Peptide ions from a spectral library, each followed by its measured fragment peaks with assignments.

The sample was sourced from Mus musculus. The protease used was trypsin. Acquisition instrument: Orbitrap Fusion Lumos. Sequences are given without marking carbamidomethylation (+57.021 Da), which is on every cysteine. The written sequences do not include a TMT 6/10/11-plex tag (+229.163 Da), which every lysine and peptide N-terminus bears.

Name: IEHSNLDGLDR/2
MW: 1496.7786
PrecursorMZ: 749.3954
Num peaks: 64
110.071 43 immonium H
116.070 29
157.133 55
158.092 41 y1-NH3
175.119 487 y1
175.156 63
188.159 90
228.134 31 int NL
230.170 710 tag ion
248.180 59
255.108 31
267.108 37 int EH
273.119 119 y2-NH3
286.139 50 int LDG
305.181 40
315.259 177 a1
339.692 42
343.254 231 b1
348.697 50
359.213 30
377.165 35
382.717 37
393.232 35
405.718 110 b5++
425.214 35
443.224 49 y4-NH3
444.302 109 a2
448.264 45
460.251 999 y4
462.260 31 b6++
472.297 300 b2
511.262 31 b7-NH3++
519.774 69 b7++
539.772 32 b8-NH3++
548.284 75 b8++
558.252 33 y5-NH3
567.253 57
575.277 40 y5
581.360 101 a3
609.356 160 b3
668.392 30 a4
685.451 32
688.361 52 y6
696.388 69 b4
782.437 33 a5
785.376 37 y7-NH3
792.419 68 b5-H2O
802.404 63 y7
810.431 87 b5
889.437 109 y8
895.522 29 a6
923.516 45 b6
1009.469 41 y9-NH3
1026.493 192 y9
1038.541 220 b7
1095.564 55 b8
1137.525 71 y10-H2O
1155.537 126 y10
1166.547 59
1268.618 65
1322.647 39
1323.656 136
1340.662 405
1479.774 43
How sure: 99%

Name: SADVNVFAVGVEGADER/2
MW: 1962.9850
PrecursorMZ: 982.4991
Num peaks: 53
115.086 51
115.434 41
115.490 49
116.205 48
117.950 43
120.081 66 immonium F
121.183 44
121.406 44
124.410 45
143.910 53
152.667 60
158.949 59
163.179 54
166.216 62
175.118 244 y1
175.155 83
178.288 79
192.460 68
214.801 82
230.170 563 tag ion
287.134 108 y2-NH3
289.207 92 a1
304.161 999 y2
376.275 281
388.238 108 b2
400.185 84 int ADVN
403.716 73
417.303 81
496.154 81
503.266 722 b3
547.246 219 y5
572.396 161
587.353 85
591.411 115
602.333 99 b4
716.377 548 b5
727.091 92
773.752 84
815.445 216 b6
832.382 120 y8
931.446 96 y9
962.504 154 b7
1002.481 152 y10
1033.549 137 b8
1149.557 113 y11
1224.291 80
1248.612 84 y12
1287.802 75
1362.660 97 y13
1456.072 85
1461.733 184 y14
1789.833 93
1807.858 176
How sure: 99%